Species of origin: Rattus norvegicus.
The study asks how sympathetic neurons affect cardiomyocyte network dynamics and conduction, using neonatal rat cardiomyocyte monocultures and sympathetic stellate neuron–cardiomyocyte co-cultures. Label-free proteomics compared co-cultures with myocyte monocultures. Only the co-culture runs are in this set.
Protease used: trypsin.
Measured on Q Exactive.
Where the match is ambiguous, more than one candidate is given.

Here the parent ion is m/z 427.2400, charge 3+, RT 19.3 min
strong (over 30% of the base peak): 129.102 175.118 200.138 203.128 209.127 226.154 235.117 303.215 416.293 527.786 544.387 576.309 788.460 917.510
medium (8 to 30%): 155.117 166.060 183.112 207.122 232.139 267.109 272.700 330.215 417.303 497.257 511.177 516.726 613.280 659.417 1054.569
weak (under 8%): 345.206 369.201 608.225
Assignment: KPHEEDKLKR
Match probability: 99%
Other possibilities: n/a
Modified residues: none; Mass error: -4.9 ppm; Source protein: Intersectin-1 (Itsn1, Q9WVE9); Position in protein: 673-682; Observed mass: 1278.698 Da; Residues whose order the peaks leave open: none
Peak identities: 175.118 is y1 | 200.138 is y3-17(2+) | 207.122 is internal PH-28 | 209.127 is b2-17 | 226.154 is b2 | 235.117 is internal PH | 267.109 is internal HE | 272.700 is y4(2+) | 303.215 is y2 | 330.215 is y5(2+) | 345.206 is b3-18 | 416.293 is y3 | 511.177 is internal HEED | 527.786 is y8(2+) | 544.387 is y4 | 576.309 is y9(2+) | 608.225 is internal PHEED | 659.417 is y5 | 788.460 is y6 | 917.510 is y7 | 1054.569 is y8